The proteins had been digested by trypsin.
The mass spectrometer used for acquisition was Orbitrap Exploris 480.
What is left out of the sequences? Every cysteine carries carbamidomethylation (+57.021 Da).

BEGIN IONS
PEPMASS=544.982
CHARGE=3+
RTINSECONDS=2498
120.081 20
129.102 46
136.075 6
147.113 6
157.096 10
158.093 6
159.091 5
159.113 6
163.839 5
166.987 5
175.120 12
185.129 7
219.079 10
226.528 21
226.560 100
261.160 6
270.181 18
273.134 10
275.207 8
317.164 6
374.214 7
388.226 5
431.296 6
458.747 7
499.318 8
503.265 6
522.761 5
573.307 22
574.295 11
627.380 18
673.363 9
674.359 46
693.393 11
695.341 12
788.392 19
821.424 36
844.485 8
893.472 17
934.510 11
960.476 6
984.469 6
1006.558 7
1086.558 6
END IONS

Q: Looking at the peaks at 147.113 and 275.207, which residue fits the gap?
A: The interval measures 128.094 and matches lysine (K), residue mass 128.095.

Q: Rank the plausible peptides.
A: KAISVQLAEFDGVKK
ID confidence: 0.99

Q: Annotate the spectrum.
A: 129.102 y1-18, 120.081 immonium F, 627.380 b6, 893.472 y8, 693.393 y6, 275.207 y2, 499.318 b5, 1006.558 y9, 147.113 y1, 431.296 y4

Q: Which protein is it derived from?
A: Kinesin-domain-containing protein (DAEQUDRAFT_728724, A0A165P3W7, Daedalea quercina), residues 764 to 778 (not unique: other genes encoding it, 1).

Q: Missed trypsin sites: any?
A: Missed cleavages: 2; C-terminal to K1 and K14.

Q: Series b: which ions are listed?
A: b5 and b6.

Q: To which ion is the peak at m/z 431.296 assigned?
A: The identity of the m/z 431.296 peak is y4: the last 4 residues (GVKK), charge 1+.